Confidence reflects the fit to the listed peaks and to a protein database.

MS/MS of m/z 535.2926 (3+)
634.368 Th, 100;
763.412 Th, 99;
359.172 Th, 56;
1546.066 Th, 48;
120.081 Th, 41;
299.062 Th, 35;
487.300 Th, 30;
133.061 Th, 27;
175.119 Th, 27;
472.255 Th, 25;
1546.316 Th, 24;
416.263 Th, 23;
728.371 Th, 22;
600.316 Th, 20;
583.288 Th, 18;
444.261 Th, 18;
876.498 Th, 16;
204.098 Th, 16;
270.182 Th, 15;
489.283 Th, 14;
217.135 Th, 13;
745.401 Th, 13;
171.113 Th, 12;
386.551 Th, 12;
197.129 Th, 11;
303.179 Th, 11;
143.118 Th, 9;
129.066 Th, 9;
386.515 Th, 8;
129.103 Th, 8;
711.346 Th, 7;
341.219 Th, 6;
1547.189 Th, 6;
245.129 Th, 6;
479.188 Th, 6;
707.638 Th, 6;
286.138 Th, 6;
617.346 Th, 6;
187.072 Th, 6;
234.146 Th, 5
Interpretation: PFNLQQIEFALQR, confident, 99%
PTMs: none
Chemical formula: C74H114N20O20
Calculated monoisotopic mass: 1602.8518 Da
Error: +2.6 ppm
Backbone bonds with an ion: 11 of 12
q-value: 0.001
Measured neutral mass: 1602.856 Da
Peak assignments:
634.368 Th, 100 = y5;
763.412 Th, 99 = y6;
359.172 Th, 56 = b3;
1546.066 Th, 48 = ?;
120.081 Th, 41 = immonium F;
299.062 Th, 35 = ?;
487.300 Th, 30 = y4;
133.061 Th, 27 = ?;
175.119 Th, 27 = y1;
472.255 Th, 25 = b4;
1546.316 Th, 24 = ?;
416.263 Th, 23 = y3;
728.371 Th, 22 = b6;
600.316 Th, 20 = b5;
583.288 Th, 18 = b5-17;
444.261 Th, 18 = a4;
876.498 Th, 16 = y7;
204.098 Th, 16 = ?;
270.182 Th, 15 = ?;
489.283 Th, 14 = ?;
217.135 Th, 13 = a2;
745.401 Th, 13 = y6-18;
171.113 Th, 12 = ?;
386.551 Th, 12 = ?;
197.129 Th, 11 = ?;
303.179 Th, 11 = y2;
143.118 Th, 9 = ?;
129.066 Th, 9 = ?;
386.515 Th, 8 = ?;
129.103 Th, 8 = ?;
711.346 Th, 7 = b6-17;
341.219 Th, 6 = ?;
1547.189 Th, 6 = ?;
245.129 Th, 6 = b2;
479.188 Th, 6 = ?;
707.638 Th, 6 = ?;
286.138 Th, 6 = ?;
617.346 Th, 6 = y5-17;
187.072 Th, 6 = ?;
234.146 Th, 5 = ?

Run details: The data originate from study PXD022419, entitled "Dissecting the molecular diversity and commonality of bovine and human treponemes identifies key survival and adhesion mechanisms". Sample details: organism: Treponema phagedenis; material: cell pellet. Proteins were subjected to digestion with trypsin. The spectra were recorded on Q Exactive.